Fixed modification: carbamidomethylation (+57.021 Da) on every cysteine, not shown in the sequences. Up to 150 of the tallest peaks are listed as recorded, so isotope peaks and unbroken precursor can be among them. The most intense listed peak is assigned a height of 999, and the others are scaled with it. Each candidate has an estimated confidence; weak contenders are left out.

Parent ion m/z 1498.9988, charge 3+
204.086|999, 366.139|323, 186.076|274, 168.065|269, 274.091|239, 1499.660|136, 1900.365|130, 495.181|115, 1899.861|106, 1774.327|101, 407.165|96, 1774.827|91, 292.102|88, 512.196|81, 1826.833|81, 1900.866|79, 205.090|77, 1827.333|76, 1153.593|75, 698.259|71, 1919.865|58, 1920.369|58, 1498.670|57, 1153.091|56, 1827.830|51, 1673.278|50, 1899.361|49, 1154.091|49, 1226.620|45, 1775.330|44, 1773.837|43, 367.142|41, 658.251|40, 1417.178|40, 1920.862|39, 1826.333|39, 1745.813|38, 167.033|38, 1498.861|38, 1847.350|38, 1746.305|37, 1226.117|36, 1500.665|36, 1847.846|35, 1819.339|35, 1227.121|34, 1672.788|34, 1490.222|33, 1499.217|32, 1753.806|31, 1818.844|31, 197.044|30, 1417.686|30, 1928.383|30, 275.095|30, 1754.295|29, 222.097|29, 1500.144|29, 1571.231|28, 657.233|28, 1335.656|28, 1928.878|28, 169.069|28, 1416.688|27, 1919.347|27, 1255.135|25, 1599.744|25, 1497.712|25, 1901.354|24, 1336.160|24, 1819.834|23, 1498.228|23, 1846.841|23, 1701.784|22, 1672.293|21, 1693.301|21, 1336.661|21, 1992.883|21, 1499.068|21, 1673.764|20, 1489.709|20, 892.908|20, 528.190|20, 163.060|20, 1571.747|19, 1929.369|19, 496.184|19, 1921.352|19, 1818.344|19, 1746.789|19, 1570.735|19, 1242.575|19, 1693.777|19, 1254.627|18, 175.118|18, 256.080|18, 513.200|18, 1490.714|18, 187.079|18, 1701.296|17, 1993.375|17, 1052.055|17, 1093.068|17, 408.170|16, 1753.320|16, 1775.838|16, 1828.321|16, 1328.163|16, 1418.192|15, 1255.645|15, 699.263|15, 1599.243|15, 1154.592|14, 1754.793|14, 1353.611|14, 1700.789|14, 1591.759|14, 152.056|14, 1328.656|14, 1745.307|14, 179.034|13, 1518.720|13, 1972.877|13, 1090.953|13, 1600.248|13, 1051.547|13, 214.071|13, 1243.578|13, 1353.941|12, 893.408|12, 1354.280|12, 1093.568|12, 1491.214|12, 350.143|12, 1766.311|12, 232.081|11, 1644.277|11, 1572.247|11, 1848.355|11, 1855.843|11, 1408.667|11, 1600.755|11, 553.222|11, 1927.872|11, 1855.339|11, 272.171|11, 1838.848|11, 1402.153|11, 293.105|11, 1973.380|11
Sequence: no confident match
Neutral mass: 4493.975 Da

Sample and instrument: Protease for the digest: trypsin. Fragmentation method: HCD.